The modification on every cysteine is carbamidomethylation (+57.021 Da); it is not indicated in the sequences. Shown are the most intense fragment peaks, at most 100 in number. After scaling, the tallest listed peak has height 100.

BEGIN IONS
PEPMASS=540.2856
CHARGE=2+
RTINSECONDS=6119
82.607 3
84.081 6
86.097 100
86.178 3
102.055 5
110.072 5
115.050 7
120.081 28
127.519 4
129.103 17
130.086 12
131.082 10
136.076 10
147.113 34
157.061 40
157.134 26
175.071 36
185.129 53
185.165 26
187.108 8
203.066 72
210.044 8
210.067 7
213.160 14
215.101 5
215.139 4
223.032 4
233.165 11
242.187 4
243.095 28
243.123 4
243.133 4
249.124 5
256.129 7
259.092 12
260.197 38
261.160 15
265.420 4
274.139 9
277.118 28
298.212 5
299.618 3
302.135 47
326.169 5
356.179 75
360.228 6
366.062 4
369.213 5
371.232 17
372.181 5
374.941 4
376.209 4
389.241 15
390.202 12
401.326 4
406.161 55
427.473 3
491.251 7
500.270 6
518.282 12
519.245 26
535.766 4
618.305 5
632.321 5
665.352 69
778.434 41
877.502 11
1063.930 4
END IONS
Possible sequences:
#1 SDVIFEEIK	very strong
Mods: none | Calculated monoisotopic mass: 1078.5546 Da | Intensity explained: 69% | Bonds covered: 7 of 8 | Order taken from the database: S1-D2
Fragment assignments: 86.097 L/I immonium, 203.066 b2, 665.352 y5, 406.161 int. FEE, 302.135 b3, 778.434 y6, 260.197 y2, 175.071 a2, 147.113 y1, 277.118 int. FE, 120.081 F immonium, 519.245 int. IFEE, 185.165 int. VI-CO, 129.103 y1-H2O, 371.232 y3-H2O, 389.241 y3, 261.160 int. IF, 213.160 int. VI, 259.092 int. EE, 130.086 y1-NH3, 518.282 y4, 390.202 int. IFE, 233.165 int. IF-CO, 877.502 y7, 274.139 a3, 187.108 int. DV-CO, 84.081 K-NH3 immonium, 500.270 y4-H2O, 360.228 int. VIF, 249.124 int. FE-CO, 102.055 E immonium, 215.101 int. DV, 242.187 y2-H2O, 243.133 int. EI, 215.139 int. EI-CO

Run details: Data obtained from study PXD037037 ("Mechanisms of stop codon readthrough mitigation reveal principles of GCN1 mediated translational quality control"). The study's record names Caenorhabditis elegans and Homo sapiens. Proteolytic enzyme: trypsin. Instrument used: Q Exactive HF. Fragmentation used: HCD.